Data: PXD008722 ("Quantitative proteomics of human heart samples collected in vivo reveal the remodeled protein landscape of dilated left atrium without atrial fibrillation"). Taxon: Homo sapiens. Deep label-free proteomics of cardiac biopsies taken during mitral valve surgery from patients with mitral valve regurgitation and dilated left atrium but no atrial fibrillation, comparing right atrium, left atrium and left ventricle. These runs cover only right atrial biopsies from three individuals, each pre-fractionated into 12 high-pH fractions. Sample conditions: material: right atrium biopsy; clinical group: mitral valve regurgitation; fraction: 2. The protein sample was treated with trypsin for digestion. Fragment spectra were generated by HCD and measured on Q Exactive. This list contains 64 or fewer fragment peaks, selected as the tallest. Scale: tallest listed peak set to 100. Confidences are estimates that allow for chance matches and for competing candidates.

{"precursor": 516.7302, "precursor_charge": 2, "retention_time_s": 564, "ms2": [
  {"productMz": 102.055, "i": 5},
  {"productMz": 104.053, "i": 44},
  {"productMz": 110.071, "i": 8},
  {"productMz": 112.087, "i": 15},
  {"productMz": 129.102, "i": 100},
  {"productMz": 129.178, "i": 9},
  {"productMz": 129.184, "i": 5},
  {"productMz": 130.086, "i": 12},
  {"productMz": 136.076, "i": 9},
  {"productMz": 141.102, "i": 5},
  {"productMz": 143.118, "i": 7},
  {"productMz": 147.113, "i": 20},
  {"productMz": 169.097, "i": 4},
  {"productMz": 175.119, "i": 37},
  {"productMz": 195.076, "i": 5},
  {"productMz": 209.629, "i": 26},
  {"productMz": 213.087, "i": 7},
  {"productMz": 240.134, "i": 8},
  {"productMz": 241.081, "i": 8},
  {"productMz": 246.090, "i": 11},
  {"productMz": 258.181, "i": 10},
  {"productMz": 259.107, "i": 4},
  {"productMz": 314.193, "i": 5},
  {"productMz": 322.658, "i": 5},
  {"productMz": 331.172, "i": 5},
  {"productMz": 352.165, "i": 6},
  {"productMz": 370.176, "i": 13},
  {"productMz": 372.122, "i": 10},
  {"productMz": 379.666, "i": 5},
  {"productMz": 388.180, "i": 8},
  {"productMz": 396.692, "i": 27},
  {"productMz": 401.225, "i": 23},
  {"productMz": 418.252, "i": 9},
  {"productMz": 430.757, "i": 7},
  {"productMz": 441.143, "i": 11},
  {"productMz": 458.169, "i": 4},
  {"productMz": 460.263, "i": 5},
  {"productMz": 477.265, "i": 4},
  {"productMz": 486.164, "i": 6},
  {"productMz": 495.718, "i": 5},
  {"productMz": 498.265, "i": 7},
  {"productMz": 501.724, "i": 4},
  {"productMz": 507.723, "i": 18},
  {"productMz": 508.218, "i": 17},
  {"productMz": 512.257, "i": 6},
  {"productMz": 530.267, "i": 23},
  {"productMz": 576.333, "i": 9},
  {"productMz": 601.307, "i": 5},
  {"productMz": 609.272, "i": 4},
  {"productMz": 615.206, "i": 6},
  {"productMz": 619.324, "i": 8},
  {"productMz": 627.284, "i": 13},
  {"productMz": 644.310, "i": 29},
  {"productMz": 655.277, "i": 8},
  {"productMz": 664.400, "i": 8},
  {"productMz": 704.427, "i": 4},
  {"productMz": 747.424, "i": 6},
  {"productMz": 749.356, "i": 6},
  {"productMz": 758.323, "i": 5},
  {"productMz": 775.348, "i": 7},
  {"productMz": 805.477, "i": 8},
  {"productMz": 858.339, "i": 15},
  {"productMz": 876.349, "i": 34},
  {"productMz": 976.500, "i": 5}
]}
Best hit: (pyro)-QEMNESRR, 99%
Modified residues: cyclisation to pyroglutamate on the N-terminus | Chemical formula: C39H65N15O16S | Explained intensity: 43% | Bonds covered: 5 of 7 | From protein: Peripherin (PRPH, P41219) | Order taken from the database: Q1-E2, S6-R7
Assigned peaks: 102.055 is Imm-E, 104.053 is Imm-M, 112.087 is Imm-R-NH3, 175.119 is y1, 213.087 is a2, 241.081 is b2, 314.193 is y2-NH3, 322.658 is y5-NH3²⁺, 331.172 is y5²⁺, 372.122 is b3, 388.180 is y6-NH3²⁺, 396.692 is y6²⁺, 401.225 is y3-NH3, 418.252 is y3, 458.169 is a4, 486.164 is b4, 507.723 is p-H2O²⁺, 508.218 is p-NH3²⁺, 530.267 is y4-NH3, 615.206 is b5, 644.310 is y5-NH3, 775.348 is y6-NH3, 858.339 is b7
Likely co-fragmented peptide: LNTKVTGATK (2+, m/z 516.81): 147.113 is y1, 477.265 is y5, 576.333 is y6, 704.427 is y7, 805.477 is y8